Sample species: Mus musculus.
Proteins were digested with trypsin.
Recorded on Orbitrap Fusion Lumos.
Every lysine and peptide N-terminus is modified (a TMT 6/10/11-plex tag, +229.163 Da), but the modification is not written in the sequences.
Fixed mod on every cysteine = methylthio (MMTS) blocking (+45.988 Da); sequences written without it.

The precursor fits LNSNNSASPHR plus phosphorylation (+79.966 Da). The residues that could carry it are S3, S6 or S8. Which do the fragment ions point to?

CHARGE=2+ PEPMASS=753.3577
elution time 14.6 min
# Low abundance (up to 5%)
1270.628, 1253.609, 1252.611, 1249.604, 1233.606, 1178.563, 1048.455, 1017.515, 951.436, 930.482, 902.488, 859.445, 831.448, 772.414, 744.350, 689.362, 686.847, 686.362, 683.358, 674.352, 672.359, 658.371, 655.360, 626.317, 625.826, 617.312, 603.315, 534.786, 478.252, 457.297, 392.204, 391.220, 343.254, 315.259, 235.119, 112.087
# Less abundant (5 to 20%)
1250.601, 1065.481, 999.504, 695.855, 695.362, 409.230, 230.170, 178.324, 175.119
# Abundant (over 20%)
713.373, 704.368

Putting the modification on S8 matches b6+ at 859.445 and b7+ at 930.482; putting it on S6 does not. The assignment to S8 agrees with b5+ at 772.414, b6+ at 859.445 and b7+ at 930.482, while the assignment to S3 does not. Modified at S8: LNSNNSAS[Phospho]PHR.

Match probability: 99%
Peak identities: 175.119 -> y1+, 409.230 -> y3+, 343.254 -> b1+, 457.297 -> b2+, 658.371 -> b4+, 772.414 -> b5+, 859.445 -> b6+, 930.482 -> b7+, 391.220 -> y3-H2O+, 392.204 -> y3-NH3+, 478.252 -> y4-H3PO4+, 951.436 -> y9-H3PO4+, 1065.481 -> y10-H3PO4+, 999.504 -> b8-H3PO4+, 1233.606 -> b10-H3PO4+, 617.312 -> b10-H3PO4++, 315.259 -> a1+, 831.448 -> a6+, 902.488 -> a7+, 704.368 -> precursor-H3PO4++, 744.350 -> precursor-H2O++, 235.119 -> internal-PH, 112.087 -> immonium R-NH3, 230.170 -> intact tag